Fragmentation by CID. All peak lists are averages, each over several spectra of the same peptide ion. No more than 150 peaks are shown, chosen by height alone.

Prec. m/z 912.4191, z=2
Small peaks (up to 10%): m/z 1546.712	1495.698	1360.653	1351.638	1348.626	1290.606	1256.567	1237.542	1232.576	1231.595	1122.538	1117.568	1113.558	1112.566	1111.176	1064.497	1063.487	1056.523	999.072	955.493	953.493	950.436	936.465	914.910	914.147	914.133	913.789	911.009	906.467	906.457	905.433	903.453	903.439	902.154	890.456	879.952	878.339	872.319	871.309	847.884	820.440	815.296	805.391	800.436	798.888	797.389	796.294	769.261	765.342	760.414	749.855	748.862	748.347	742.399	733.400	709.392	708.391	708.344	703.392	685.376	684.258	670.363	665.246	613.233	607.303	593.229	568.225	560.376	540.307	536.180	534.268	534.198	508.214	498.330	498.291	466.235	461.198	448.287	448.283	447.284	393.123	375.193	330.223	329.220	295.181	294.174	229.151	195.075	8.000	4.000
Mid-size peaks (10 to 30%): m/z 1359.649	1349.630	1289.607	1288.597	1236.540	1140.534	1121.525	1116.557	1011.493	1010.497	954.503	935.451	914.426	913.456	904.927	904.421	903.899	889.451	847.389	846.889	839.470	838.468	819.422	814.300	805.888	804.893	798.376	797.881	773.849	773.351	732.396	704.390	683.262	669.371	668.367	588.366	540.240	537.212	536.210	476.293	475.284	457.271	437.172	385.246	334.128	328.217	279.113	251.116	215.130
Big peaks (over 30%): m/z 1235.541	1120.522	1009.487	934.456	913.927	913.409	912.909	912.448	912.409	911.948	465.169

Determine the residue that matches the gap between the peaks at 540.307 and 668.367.
Measured gap 128.060 versus residue mass 128.059: a match to glutamine (Q).

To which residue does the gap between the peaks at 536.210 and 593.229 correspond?
Subtraction gives 57.019, which matches the residue mass of glycine (G) (57.021).

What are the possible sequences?
MFGEAGDYDGIQFVFK
How sure: confident

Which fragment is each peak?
[(912.909, "p 2+ iso1"), (912.409, "p 2+"), (913.409, "p 2+ iso2"), (465.169, "b4"), (1289.607, "y11 iso1"), (1288.597, "y11"), (903.899, "p-NH3 2+"), (838.468, "y7"), (668.367, "y5"), (536.210, "b5"), (839.470, "y7 iso1"), (437.172, "a4"), (846.889, "y15 2+"), (773.849, "y14 2+ iso1"), (1359.649, "y12"), (847.389, "y15 2+ iso1"), (1116.557, "y9"), (537.212, "b5 iso1"), (773.351, "y14 2+"), (251.116, "a2"), (279.113, "b2"), (669.371, "y5 iso1"), (1117.568, "y9 iso1"), (540.307, "y4"), (1360.653, "y12 iso1"), (1290.606, "y11 iso2"), (953.493, "y8"), (593.229, "b6"), (294.174, "y2"), (1231.595, "y10"), (375.193, "int. QFV"), (847.884, "y15 2+ iso2"), (871.309, "b8"), (670.363, "y5 iso2"), (508.214, "a5")]

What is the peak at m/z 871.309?
You are looking at b8 at m/z 871.309, which corresponds to the first 8 residues (MFGEAGDY), charge 1+.

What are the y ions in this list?
y2, y4, y5, y7, y8, y9, y10, y11, y12, y14 and y15.